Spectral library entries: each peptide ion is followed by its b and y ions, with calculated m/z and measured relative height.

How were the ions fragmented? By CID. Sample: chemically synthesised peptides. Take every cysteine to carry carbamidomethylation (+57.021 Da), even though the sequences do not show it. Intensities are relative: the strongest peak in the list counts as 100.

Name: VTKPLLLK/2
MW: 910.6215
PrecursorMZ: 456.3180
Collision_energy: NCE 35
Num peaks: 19
147.113 5 y1
201.123 12 b2
260.197 5 y2
270.181 1 b5++
292.213 1 y5++
326.723 1 b6++
329.218 2 b3
356.260 33 y6++
373.281 3 y3
383.265 1 b7++
406.784 52 y7++
426.271 1 b4
486.365 2 y4
539.355 1 b5
583.418 100 y5
652.439 7 b6
711.513 60 y6
765.523 16 b7
812.560 15 y7

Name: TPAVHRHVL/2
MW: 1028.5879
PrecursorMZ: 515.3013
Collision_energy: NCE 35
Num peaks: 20
199.108 6 b2
231.170 4 y2
270.145 14 b3
331.198 6 y5++
368.229 6 y3
369.213 14 b4
380.732 10 y6++
400.220 39 b7++
416.251 41 y7++
449.754 100 b8++
464.777 42 y8++
506.272 61 b5
524.330 16 y4
661.389 53 y5
662.373 25 b6
760.458 17 y6
799.432 11 b7
831.495 12 y7
898.501 1 b8
928.548 1 y8

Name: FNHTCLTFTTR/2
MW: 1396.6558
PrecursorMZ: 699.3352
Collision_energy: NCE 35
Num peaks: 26
262.119 2 b2
276.167 1 y2
313.169 1 y5++
369.711 1 y6++
377.214 5 y3
387.174 1 b6++
399.178 10 b3
500.225 7 b4
500.250 7 y8++
511.232 1 b8++
524.283 11 y4
568.779 100 y9++
612.279 1 b10++
625.330 24 y5
625.801 24 y10++
660.256 5 b5
738.414 13 y6
773.340 6 b6
874.388 5 b7
898.445 40 y7
999.493 52 y8
1021.456 4 b8
1122.504 2 b9
1136.552 11 y9
1223.551 1 b10
1250.595 1 y10

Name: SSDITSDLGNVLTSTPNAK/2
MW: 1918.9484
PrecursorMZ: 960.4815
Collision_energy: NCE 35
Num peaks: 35
290.098 2 b3
332.193 2 y3
403.182 6 b4
429.246 62 y4
504.230 10 b5
530.293 49 y5
551.299 2 y11++
591.262 4 b6
617.325 57 y6
665.354 2 y13++
706.289 14 b7
718.373 99 y7
759.394 5 y15++
819.373 33 b8
831.457 100 y8
873.449 7 y17++
876.395 12 b9
930.525 24 y9
990.437 8 b10
1044.568 27 y10
1089.506 57 b11
1101.590 100 y11
1202.590 43 b12
1214.674 32 y12
1303.638 30 b13
1329.701 19 y13
1390.670 23 b14
1416.733 26 y14
1491.717 33 b15
1517.781 23 y15
1630.865 1 y16
1702.813 4 b17
1745.892 2 y17
1773.850 7 b18
1832.924 1 y18

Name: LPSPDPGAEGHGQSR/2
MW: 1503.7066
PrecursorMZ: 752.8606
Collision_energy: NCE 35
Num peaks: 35
211.144 1 b2
262.151 1 y2
298.176 7 b3
390.210 2 y3
395.229 1 b4
421.199 4 y8++
447.231 6 y4
449.710 1 y9++
498.236 34 y10++
510.256 53 b5
555.750 7 y11++
558.259 2 b12++
584.290 4 y5
604.276 26 y12++
607.309 4 b6
622.289 6 b13++
641.311 52 y6
647.792 27 y13++
664.330 1 b7
696.319 20 y14++
735.367 52 b8
770.354 7 y7
841.391 2 y8
864.410 5 b9
898.413 1 y9
921.431 1 b10
995.465 100 y10
1058.490 3 b11
1110.492 4 y11
1115.512 2 b12
1207.545 6 y12
1243.570 3 b13
1294.577 5 y13
1330.602 2 b14
1391.630 1 y14

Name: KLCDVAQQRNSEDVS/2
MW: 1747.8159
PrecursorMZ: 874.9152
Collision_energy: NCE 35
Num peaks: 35
320.145 1 y3
402.217 2 b3
408.208 1 b7++
449.188 1 y4
472.237 1 b8++
517.244 13 b4
531.744 1 y9++
536.220 1 y5
550.287 1 b9++
567.263 1 y10++
607.309 3 b10++
616.312 6 b5
650.825 2 b11++
674.310 1 y12++
687.349 5 b6
715.346 8 b12++
754.326 1 y13++
772.860 100 b13++
806.364 8 y7
810.868 2 y14++
815.408 6 b7
822.394 74 b14++
934.422 6 y8
943.467 3 b8
1062.481 7 y9
1099.568 4 b9
1133.518 17 y10
1213.611 2 b10
1232.587 20 y11
1300.643 1 b11
1347.614 5 y12
1429.685 1 b12
1507.644 6 y13
1544.712 1 b13
1620.728 3 y14

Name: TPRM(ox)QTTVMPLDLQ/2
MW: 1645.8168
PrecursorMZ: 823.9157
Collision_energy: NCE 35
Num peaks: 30
260.160 2 y2
355.209 1 b3
375.187 2 y3
466.237 1 b8++
488.271 1 y4
502.244 1 b4
531.757 1 b9++
580.284 2 b10++
585.324 87 y5
630.303 4 b5
636.826 6 b11++
694.339 31 b12++
716.365 56 y6
724.865 5 y12++
731.350 7 b6
750.881 31 b13++
773.392 2 y13++
815.433 34 y7
832.398 3 b7
916.481 5 y8
931.467 44 b8
1017.529 1 y9
1062.507 100 b9
1145.587 1 y10
1159.560 1 b10
1272.644 9 b11
1292.622 1 y11
1387.671 9 b12
1448.724 1 y12
1500.755 5 b13

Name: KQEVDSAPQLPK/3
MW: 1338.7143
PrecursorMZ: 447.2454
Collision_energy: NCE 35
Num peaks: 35
129.084 1 b2++
147.113 1 y1
193.605 1 b3++
243.140 1 b4++
243.158 1 y4++
244.166 4 y2
257.161 1 b2
291.684 40 y5++
300.653 2 b5++
327.203 3 y6++
344.169 3 b6++
357.250 12 y3
370.719 92 y7++
379.688 27 b7++
386.203 2 b3
428.214 9 b8++
428.232 9 y8++
477.766 1 y9++
485.272 3 b4
485.308 3 y4
492.243 3 b9++
542.288 1 y10++
548.785 12 b10++
582.361 100 y5
597.312 4 b11++
600.299 4 b5
606.317 2 y11++
653.398 1 y6
687.331 8 b6
740.430 9 y7
758.368 12 b7
855.421 1 b8
855.457 1 y8
983.479 1 b9
1096.563 1 b10

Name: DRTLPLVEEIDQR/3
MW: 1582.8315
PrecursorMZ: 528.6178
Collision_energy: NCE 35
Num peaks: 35
152.092 1 y2++
175.119 6 y1
187.095 1 b3++
243.637 1 b4++
266.148 3 y4++
272.135 1 b2
292.164 5 b5++
303.178 43 y2
330.669 7 y5++
348.706 5 b6++
373.183 1 b3
395.190 25 y6++
398.240 65 b7++
418.204 77 y3
444.725 24 y7++
462.761 88 b8++
486.267 16 b4
501.267 3 y8++
549.793 5 y9++
583.824 100 b10++
606.335 1 y10++
641.338 20 b11++
656.859 1 y11++
660.331 43 y5
696.404 45 b6
705.367 16 b12++
734.910 1 y12++
789.374 44 y6
795.472 47 b7
888.442 4 y7
924.515 11 b8
1001.526 1 y8
1053.557 14 b9
1098.579 1 y9
1166.642 1 b10

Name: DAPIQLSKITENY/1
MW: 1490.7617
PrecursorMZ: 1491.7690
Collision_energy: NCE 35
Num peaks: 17
525.267 4 b5
526.214 1 y4
638.351 19 b6
639.298 2 y5
725.383 13 b7
767.393 15 y6
853.478 12 b8
854.425 23 y7
966.562 100 b9
967.509 20 y8
1067.609 19 b10
1095.568 8 y9
1196.652 54 b11
1208.652 2 y10
1305.705 43 y11
1310.695 38 b12
1376.742 97 y12